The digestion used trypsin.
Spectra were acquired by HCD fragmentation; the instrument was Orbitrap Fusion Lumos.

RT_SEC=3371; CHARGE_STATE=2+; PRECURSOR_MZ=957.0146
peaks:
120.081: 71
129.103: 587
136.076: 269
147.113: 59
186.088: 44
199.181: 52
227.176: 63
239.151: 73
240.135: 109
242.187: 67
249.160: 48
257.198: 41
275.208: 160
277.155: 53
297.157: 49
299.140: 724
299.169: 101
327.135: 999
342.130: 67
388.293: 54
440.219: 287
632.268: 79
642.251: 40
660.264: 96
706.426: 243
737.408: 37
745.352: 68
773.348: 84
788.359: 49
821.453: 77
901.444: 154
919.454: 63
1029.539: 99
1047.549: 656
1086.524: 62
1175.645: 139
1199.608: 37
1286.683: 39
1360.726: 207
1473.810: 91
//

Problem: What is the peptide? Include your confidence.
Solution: YYILGQKPEDGGGFLKK
How sure: 99%
Alternative assignments: none in contention

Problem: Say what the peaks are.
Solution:
- y1, 147.113
- y2, 275.208
- y3, 388.293
- y7, 706.426
- y8, 821.453
- y10, 1047.549
- y11, 1175.645
- y13, 1360.726
- y14, 1473.810
- y14^2+, 737.408
- b2, 327.135
- b3, 440.219
- y1-18, 129.103
- y2-18, 257.198
- y10-18, 1029.539
- y12-17, 1286.683
- a2, 299.140
- int. GQ, 186.088
- int. IL-28, 199.181
- int. IL, 227.176
- int. LK, 242.187
- int. YI-28, 249.160
- int. YI, 277.155
- int. PED, 342.130
- imm. F, 120.081
- imm. Y, 136.076

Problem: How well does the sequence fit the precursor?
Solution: The mass error is +2.7 ppm, as the calculated m/z is 957.0120.

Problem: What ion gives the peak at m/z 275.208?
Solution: m/z 275.208 is due to y2, that is, the last 2 residues (KK), charge 1+.

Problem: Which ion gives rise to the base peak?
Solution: The annotation at m/z 327.135 is b2, which stands for the first 2 residues (YY), charge 1+.